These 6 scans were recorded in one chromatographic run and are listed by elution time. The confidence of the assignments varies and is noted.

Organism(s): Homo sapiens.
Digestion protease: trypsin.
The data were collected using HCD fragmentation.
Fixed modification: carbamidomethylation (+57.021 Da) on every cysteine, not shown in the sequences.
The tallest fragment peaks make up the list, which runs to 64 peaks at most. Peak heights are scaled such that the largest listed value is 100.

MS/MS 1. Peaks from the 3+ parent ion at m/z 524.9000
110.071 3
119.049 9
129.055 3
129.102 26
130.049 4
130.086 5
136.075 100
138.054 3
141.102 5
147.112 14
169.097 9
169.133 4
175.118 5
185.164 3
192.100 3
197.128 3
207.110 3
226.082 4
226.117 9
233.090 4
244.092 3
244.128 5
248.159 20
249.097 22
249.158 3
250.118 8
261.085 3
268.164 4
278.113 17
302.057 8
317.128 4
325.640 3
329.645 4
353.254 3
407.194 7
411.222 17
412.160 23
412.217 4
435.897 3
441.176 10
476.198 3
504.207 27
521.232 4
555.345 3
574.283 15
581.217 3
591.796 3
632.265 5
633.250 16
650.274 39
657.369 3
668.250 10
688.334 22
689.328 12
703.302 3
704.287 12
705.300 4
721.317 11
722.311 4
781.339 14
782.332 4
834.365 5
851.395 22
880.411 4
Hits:
#1 KDYNEAYNYYTK at M+1 | 90%
Peak identities: 129.102 [y1-H2O], 130.086 [y1-NH3], 136.075 [imm. Y], 147.112 [y1], 226.082 [NE-H2O internal], 226.117 [b2-H2O], 244.092 [NE internal], 244.128 [b2], 248.159 [y2], 250.118 [YN-CO internal], 278.113 [YN internal], 317.128 [b5-NH3^2], 325.640 [b5^2], 407.194 [b3], 411.222 [y3], 441.176 [YNY internal], 504.207 [b4-NH3], 521.232 [b4], 574.283 [y4], 632.265 [b5-H2O], 633.250 [b5-NH3], 650.274 [b5], 688.334 [y5], 703.302 [b6-H2O], 704.287 [b6-NH3], 721.317 [b6], 722.311 [y11^2], 834.365 [y6-NH3], 851.395 [y6]

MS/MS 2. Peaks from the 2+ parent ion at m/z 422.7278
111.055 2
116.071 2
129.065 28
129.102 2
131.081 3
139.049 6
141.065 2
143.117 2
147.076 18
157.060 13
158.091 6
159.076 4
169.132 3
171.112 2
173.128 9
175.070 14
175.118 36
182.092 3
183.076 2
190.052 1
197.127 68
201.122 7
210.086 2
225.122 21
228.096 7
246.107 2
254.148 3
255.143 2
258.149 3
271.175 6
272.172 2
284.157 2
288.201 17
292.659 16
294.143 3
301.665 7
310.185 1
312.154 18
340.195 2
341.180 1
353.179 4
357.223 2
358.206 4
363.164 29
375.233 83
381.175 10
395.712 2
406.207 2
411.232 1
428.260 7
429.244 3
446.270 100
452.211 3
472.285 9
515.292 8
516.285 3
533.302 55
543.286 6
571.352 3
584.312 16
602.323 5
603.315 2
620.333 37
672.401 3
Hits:
#1 [-17.0265]-QISSASLR | 99%
Peak identities: 131.081 [SA-CO internal], 141.065 [SA-H2O internal], 147.076 [SS-CO internal], 157.060 [SS-H2O internal], 158.091 [y1-NH3], 159.076 [SA internal], 173.128 [IS-CO internal], 175.070 [SS internal], 175.118 [y1], 197.127 [a2], 201.122 [IS internal], 225.122 [b2], 228.096 [SSA-H2O internal], 246.107 [SSA internal], 258.149 [y5-H2O^2], 271.175 [y2-NH3], 284.157 [a3], 288.201 [y2], 294.143 [b3-H2O], 301.665 [y6-H2O^2], 312.154 [b3], 357.223 [y3-H2O], 358.206 [y3-NH3], 375.233 [y3], 381.175 [b4-H2O], 428.260 [y4-H2O], 429.244 [y4-NH3], 446.270 [y4], 452.211 [b5-H2O], 515.292 [y5-H2O], 533.302 [y5], 602.323 [y6-H2O], 620.333 [y6]

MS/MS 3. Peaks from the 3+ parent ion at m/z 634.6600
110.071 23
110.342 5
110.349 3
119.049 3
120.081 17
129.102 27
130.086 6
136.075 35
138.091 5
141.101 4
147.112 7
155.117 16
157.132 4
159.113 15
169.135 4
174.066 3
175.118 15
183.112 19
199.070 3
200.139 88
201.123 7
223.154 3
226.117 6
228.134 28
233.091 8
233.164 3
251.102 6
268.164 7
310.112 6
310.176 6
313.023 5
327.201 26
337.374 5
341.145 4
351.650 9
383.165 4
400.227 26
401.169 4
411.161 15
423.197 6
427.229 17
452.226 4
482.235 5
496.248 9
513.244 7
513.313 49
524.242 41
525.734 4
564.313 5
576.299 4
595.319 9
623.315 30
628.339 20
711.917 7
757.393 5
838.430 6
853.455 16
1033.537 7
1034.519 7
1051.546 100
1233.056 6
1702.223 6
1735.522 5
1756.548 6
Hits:
#1 NLVTGDHIPTPQDLPQR at M+1 | 90%
Peak identities: 110.071 [imm. H], 175.118 [y1], 183.112 [VT-H2O internal], 200.139 [a2], 201.123 [VT internal], 226.117 [PQ internal], 228.134 [b2], 310.112 [GDH internal], 310.176 [b3-NH3], 327.201 [b3], 341.145 [PQD internal], 400.227 [y3], 411.161 [TGDH internal], 423.197 [GDHI internal], 427.229 [y7^2], 513.313 [y4], 628.339 [y5], 853.455 [y7], 1033.537 [y9-H2O], 1034.519 [y9-NH3], 1051.546 [y9]

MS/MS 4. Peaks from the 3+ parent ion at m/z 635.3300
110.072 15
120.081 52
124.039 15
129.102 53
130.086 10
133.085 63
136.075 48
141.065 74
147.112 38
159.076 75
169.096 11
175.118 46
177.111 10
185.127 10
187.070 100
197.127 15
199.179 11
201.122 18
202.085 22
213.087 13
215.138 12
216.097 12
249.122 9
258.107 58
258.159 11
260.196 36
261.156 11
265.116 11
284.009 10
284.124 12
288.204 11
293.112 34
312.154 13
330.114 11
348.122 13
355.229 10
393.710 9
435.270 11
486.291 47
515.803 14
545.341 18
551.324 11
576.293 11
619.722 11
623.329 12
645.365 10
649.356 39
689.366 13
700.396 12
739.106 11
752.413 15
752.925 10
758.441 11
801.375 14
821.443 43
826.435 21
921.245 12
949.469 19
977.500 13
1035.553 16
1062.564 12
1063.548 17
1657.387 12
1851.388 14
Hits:
#1 GEAAASQLILYHYPELK at M+1 | 75%
#2 GEAAASQ[+0.9840]LILYHYPELK | 15%
Deamidation and a 13C precursor both add about 1 Da.
Peak identities (best match): 110.072 [imm. H], 129.102 [y1-H2O], 130.086 [y1-NH3], 136.075 [imm. Y], 147.112 [y1], 159.076 [a2], 187.070 [b2], 258.107 [b3], 260.196 [y2], 393.710 [y6^2], 486.291 [y4], 649.356 [y5], 752.413 [y12^2], 949.469 [y7], 1062.564 [y8]

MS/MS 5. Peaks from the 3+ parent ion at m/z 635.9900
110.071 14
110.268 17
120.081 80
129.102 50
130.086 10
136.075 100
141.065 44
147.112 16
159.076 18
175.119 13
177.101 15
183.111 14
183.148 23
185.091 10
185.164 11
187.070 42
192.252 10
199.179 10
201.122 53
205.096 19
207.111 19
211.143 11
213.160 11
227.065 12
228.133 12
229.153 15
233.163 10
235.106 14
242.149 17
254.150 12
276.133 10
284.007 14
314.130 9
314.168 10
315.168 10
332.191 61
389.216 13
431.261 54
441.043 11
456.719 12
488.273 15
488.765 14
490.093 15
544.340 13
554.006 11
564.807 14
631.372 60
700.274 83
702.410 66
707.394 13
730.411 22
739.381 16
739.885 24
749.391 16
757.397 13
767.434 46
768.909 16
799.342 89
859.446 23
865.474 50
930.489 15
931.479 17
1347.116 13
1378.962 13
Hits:
#1 DPSEEAAVLQYASLVGQK at M+1 | 90%
Peak identities: 129.102 [y1-H2O], 130.086 [y1-NH3], 136.075 [imm. Y], 141.065 [AS-H2O internal], 147.112 [y1], 159.076 [AS internal], 183.111 [SL-H2O internal], 185.091 [a2], 185.164 [VL-CO internal], 201.122 [SL internal], 207.111 [YA-CO internal], 213.160 [VL internal], 235.106 [YA internal], 242.149 [LQ internal], 314.130 [PSE internal], 315.168 [y3-NH3], 332.191 [y3], 431.261 [y4], 544.340 [y5], 631.372 [y6], 700.274 [b7], 702.410 [y7], 799.342 [b8], 865.474 [y8]

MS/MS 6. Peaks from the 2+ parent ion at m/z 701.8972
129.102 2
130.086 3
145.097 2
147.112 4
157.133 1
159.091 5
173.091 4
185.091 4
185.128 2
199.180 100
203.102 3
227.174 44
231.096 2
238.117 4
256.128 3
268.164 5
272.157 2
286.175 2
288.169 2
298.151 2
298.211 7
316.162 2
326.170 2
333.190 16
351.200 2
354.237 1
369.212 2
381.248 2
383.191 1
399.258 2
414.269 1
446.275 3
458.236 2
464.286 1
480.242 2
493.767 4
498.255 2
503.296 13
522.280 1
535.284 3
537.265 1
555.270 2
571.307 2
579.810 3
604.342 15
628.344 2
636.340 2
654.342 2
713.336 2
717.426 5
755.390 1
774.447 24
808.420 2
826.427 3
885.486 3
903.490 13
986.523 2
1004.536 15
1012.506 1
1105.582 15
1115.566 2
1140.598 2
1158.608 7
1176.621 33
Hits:
#1 IIATTEGLTGLWK | 99%
Peak identities: 129.102 [y1-H2O], 130.086 [y1-NH3], 145.097 [AT-CO internal], 147.112 [y1], 157.133 [IA-CO internal], 159.091 [imm. W], 173.091 [AT internal], 185.091 [TT-H2O internal], 185.128 [IA internal], 199.180 [a2], 203.102 [TT internal], 227.174 [b2], 231.096 [TE internal], 268.164 [IAT-H2O internal], 272.157 [GLT internal], 286.175 [IAT internal], 298.211 [b3], 316.162 [y2-NH3], 333.190 [y2], 381.248 [b4-H2O], 399.258 [b4], 446.275 [y3], 458.236 [TGLW internal], 493.767 [y9-H2O^2], 503.296 [y4], 579.810 [y11-H2O^2], 604.342 [y5], 717.426 [y6], 774.447 [y7], 885.486 [y8-H2O], 903.490 [y8], 986.523 [y9-H2O], 1004.536 [y9], 1105.582 [y10], 1158.608 [y11-H2O], 1176.621 [y11]